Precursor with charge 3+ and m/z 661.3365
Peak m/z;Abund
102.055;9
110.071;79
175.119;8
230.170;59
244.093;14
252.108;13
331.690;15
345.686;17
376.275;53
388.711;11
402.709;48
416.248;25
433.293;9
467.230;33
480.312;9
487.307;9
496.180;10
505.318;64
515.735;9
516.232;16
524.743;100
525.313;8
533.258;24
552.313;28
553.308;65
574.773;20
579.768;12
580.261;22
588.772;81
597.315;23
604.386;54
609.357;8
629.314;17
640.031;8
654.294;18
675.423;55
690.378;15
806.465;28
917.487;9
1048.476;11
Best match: [TMT6plex]-WHHNEDQMAVEK[TMT6plex]
Match probability: 0.99
Lower-ranked matches: none in contention
Chemical formula: C81[13C]8H134N22[15N]2O25S
Precursor mass error: -0.3 ppm
Intensity explained: 82%
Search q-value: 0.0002
Precursor neutral mass: 1980.988 Da
Marked peaks: y1 = 376.275; y2 = 505.318; y3 = 604.386; y4 = 675.423; y5 = 806.465; b1 = 416.248; b2 = 553.308; b3^2 = 345.686; b4^2 = 402.709; b5^2 = 467.230; b6 = 1048.476; b6^2 = 524.743; b7^2 = 588.772; b8^2 = 654.294; y2-18 = 487.307; y6-17 = 917.487; b6-18^2 = 515.735; b6-17^2 = 516.232; b7-18^2 = 579.768; b7-17^2 = 580.261; a2 = 525.313; int NE = 244.093; int HN = 252.108; int HNED = 496.180; E immonium = 102.055; H immonium = 110.071; whole tag = 230.170

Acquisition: Sample from Gallus gallus. Recorded for this sample: strain: specific-pathogen-free chicken; material: bursa of Fabricius; fraction: 5. Protease: trypsin. Instrument: Q Exactive Plus; fragmentation: HCD.